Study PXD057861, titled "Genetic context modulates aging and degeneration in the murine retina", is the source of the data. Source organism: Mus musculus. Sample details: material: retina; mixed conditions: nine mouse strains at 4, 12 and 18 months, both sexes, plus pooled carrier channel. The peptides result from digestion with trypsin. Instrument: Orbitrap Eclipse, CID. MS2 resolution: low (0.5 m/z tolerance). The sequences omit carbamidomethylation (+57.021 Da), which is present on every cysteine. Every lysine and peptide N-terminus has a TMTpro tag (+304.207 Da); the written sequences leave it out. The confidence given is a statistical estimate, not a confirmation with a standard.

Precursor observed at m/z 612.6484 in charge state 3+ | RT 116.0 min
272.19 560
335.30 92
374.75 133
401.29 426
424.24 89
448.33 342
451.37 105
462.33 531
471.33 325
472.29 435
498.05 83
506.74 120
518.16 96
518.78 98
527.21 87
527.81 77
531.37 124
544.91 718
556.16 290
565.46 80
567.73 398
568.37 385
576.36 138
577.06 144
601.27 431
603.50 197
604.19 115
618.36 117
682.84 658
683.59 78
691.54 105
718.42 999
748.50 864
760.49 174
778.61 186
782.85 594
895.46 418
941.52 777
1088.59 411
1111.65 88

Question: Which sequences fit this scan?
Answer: LLCSYFFEAEPR
Assignment confidence: 0.99

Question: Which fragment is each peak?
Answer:
* 272.19 = y2
* 374.75 = y6²⁺
* 401.29 = y3
* 448.33 = y7²⁺
* 472.29 = y4
* 531.37 = b2
* 544.91 = b6²⁺
* 601.27 = y5
* 618.36 = b7²⁺
* 682.84 = b8²⁺
* 691.54 = b3
* 718.42 = b9²⁺
* 748.50 = y6
* 760.49 = b4-H2O
* 778.61 = b4
* 782.85 = b10²⁺
* 895.46 = y7
* 941.52 = b5
* 1088.59 = b6

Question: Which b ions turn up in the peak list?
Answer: b2, b3, b4, b5, b6, b7, b8, b9 and b10.